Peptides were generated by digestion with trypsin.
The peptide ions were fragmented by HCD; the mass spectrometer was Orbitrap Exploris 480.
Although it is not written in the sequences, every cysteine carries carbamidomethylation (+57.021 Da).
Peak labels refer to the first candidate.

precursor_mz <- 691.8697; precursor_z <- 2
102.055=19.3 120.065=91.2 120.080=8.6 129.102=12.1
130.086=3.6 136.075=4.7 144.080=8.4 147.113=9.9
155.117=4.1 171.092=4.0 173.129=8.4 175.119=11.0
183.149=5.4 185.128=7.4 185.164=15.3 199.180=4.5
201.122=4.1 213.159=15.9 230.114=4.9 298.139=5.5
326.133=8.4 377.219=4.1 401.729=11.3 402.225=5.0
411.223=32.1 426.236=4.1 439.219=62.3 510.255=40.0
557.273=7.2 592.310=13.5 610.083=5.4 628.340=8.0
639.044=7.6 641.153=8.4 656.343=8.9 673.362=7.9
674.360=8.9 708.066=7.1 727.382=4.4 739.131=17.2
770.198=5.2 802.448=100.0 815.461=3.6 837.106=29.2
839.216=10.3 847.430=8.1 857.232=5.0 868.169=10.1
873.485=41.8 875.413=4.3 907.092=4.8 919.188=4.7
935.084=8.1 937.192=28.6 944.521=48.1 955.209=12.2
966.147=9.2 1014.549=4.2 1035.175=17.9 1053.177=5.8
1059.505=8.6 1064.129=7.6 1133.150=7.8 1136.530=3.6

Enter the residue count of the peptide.
Residues: 13.

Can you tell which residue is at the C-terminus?
K (lysine).

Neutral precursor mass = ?
Taking the proton mass 1.00728 off the m/z and then multiplying by 2 gives 1381.725 Da.

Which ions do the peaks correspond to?
y1 +K at 147.11; y3 +MV at 377.22; y5 +SQ at 592.31; y7 +PI at 802.45; y7++ at 401.73; y8 +A at 873.49; y9 +A at 944.52; b3 +(pyro)-QDV at 326.13; b4 +I at 439.22; b5 +A at 510.26; y1-H2O at 129.10; y1-NH3 at 130.09; a3 at 298.14; a4 at 411.22; internal PISQ at 426.24; internal PISQM at 557.27; internal PISQMV at 656.34

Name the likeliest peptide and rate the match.
(pyro)-QDVIAAPISQMVK, probability 99%

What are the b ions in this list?
b3, b4 and b5.

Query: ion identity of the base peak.
Peak at m/z 802.448, assigned y7: the last 7 residues (PISQMVK), charge 1+.

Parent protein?
2-oxoacid:acceptor oxidoreductase, alpha subunit (HMPREF2531_03679, A0A139L265, Bacteroides intestinalis), residues 136 to 148; number of other genes with the same peptide: 5.

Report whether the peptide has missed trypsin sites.
Missed cleavages: none.